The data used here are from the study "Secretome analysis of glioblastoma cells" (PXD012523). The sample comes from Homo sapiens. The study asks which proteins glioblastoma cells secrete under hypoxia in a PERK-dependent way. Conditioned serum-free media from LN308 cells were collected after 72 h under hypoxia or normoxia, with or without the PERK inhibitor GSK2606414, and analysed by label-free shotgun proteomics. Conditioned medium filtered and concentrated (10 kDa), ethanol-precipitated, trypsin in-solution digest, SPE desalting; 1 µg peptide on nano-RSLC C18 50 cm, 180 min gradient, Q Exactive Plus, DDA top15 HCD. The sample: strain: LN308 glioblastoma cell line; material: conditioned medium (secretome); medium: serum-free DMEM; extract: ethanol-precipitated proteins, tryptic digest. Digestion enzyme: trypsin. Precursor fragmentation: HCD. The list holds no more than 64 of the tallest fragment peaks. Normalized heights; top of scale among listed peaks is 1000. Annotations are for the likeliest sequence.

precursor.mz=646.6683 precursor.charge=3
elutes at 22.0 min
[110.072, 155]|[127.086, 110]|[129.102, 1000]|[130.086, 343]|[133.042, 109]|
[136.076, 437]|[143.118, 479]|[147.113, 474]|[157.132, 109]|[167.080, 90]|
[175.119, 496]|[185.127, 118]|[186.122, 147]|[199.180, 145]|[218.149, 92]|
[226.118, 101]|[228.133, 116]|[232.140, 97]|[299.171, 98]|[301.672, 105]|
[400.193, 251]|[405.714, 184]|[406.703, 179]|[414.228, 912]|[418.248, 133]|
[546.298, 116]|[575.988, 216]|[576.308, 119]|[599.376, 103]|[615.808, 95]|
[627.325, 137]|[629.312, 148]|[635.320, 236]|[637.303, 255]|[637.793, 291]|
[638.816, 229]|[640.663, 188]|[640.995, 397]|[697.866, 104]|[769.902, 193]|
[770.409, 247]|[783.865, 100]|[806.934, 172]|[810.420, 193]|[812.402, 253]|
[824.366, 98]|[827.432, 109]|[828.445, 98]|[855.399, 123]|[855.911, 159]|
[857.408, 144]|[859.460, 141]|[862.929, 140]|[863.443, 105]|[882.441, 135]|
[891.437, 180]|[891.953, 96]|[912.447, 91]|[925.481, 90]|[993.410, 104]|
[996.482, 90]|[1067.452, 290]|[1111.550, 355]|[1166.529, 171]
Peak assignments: y1 +R (175.119), y3 +SR (418.248), y5^2 +SP (301.672), y7^2 +PQ (414.228), y14^2 (769.902), y16^2 +AD (862.929), b3 +(+57.02)-RAD (400.193), b5 +LN (627.325), b7 +QG (812.402), b7^2 (406.703), b8 +I (925.481), b10 +GE (1111.550), b16^2 (882.441), y7-17 (810.420), y7-17^2 (405.714), y9-17 (996.482), precursor-18^3 (640.663), precursor-17^3 (640.995), internal GIG (228.133), internal QGI (299.171), y14^2 13C (770.409)
Putative peptide: (+57.02)-RADLNQGIGEPQSPSRR
Reliability: 65%
Other candidates: another sequence or form 35%